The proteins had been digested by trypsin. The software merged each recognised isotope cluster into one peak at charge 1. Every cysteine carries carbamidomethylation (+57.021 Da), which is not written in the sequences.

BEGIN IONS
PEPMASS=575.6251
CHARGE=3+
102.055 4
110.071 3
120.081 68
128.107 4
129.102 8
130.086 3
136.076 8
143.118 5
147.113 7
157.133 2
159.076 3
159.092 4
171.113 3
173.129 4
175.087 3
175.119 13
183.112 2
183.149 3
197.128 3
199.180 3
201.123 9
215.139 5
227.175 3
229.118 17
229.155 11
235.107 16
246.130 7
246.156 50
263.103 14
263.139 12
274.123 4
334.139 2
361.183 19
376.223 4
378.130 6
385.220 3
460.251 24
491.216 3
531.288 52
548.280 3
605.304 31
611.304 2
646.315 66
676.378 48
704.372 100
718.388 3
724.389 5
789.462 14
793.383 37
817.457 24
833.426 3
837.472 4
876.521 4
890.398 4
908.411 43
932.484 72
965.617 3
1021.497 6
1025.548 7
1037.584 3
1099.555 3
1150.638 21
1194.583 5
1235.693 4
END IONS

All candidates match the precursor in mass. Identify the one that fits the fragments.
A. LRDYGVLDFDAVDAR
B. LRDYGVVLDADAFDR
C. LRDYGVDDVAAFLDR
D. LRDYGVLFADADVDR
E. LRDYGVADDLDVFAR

A, LRDYGVLDFDAVDAR. Matches among the b and y ions: 16 for A, 6 for B, 6 for C, 8 for D and 7 for E.

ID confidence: high
Labelled peaks: 704.372 -> b6+, 932.484 -> b8+, 120.081 -> imm(F), 646.315 -> y6+, 531.288 -> y5+, 246.156 -> y2+, 676.378 -> a6+, 908.411 -> y8+, 793.383 -> y7+, 605.304 -> b5+, 817.457 -> b7+, 460.251 -> y4+, 361.183 -> y3+, 229.118 -> internal LD, 235.107 -> internal DF-CO, 789.462 -> a7+, 263.103 -> internal DF, 175.119 -> y1+, 201.123 -> internal LD-CO, 136.076 -> imm(Y), 378.130 -> internal DFD, 1021.497 -> y9+, 143.118 -> internal AV-CO, 1194.583 -> b10+, 890.398 -> y8-H2O+, 171.113 -> internal AV, 491.216 -> internal LDFD, 548.280 -> b4+, 385.220 -> b3+, 334.139 -> internal FDA